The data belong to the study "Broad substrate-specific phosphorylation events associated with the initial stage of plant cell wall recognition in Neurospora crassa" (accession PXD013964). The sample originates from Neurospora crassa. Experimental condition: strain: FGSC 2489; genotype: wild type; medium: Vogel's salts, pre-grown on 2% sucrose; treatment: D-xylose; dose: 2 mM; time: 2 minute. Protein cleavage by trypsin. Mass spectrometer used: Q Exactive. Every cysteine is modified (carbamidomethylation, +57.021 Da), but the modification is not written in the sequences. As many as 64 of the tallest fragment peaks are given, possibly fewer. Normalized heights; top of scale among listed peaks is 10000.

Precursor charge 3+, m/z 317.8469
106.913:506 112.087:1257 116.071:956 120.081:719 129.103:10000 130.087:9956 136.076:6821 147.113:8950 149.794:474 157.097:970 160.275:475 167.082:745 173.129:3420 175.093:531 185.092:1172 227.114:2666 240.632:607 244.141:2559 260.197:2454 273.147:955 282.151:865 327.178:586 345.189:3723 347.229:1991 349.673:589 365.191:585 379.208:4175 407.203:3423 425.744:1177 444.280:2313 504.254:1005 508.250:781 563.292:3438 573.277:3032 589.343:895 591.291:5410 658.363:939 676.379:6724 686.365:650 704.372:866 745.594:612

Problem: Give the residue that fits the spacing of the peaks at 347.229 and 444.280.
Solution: The peaks are 97.051 apart, matching proline (P) with residue mass 97.053.

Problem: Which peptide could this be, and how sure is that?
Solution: TSRYPSLK (0.99)

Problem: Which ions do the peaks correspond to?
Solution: 147.113 -> y1, 260.197 -> y2, 347.229 -> y3, 444.280 -> y4, 425.744 -> y7²⁺, 345.189 -> b3, 508.250 -> b4, 129.103 -> y1-H2O, 130.087 -> y1-NH3, 589.343 -> y5-H2O, 327.178 -> b3-H2O, 407.203 -> int. SRY, 504.254 -> int. SRYP, 112.087 -> immonium R-NH3, 136.076 -> immonium Y

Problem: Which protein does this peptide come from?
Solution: 60S ribosomal protein L29 (NCU00315, Q7RZP9), residues 26 to 33.

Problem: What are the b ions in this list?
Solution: b3 and b4.